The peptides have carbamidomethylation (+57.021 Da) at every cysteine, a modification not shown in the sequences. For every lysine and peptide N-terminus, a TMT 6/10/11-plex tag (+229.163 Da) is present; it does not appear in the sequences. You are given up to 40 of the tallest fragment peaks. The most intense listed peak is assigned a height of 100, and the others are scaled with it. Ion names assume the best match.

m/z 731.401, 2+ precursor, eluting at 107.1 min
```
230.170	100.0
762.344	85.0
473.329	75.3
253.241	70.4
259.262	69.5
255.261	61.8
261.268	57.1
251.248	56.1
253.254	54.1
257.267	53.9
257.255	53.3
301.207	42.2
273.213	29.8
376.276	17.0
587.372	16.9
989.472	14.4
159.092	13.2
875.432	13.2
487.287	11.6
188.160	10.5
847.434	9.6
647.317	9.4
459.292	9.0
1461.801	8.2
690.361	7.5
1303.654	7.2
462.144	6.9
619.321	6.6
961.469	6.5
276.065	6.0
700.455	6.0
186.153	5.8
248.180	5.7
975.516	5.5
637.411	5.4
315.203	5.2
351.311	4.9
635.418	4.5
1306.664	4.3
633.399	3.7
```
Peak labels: 376.28: y1 +K; 473.33: y2 +P; 587.37: y3 +N; 700.46: y4 +I; 975.52: y6 +CD; 301.21: b1 +A; 487.29: b2 +W; 647.32: b3 +C; 762.34: b4 +D; 875.43: b5 +I; 989.47: b6 +N; 273.21: a1; 459.29: a2; 619.32: a3; 847.43: a5; 1461.80: precursor; 462.14: WCD internal; 159.09: imm(W); 230.17: whole tag
Proposed peptide: AWCDINPK
Match confidence: 0.99
Mods: only the fixed ones
Calculated monoisotopic mass: 1460.7852 Da
Matched intensity: 46%
Cleavages seen: 7 of 7
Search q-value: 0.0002
Precursor neutral mass: 1460.787 Da
Stretches of unproven order: none

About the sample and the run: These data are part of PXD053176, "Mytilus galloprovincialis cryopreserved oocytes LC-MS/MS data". The sample comes from Mytilus galloprovincialis. Sample details: material: oocytes; multiplexed conditions: seawater control, DMSO 1.5 M, ethylene glycol 1.5 M, each cryoprotectant with flash freezing or monitored slow freezing; fraction: 6. Proteins were digested with trypsin. Tandem mass spectra were obtained on LTQ Orbitrap Elite.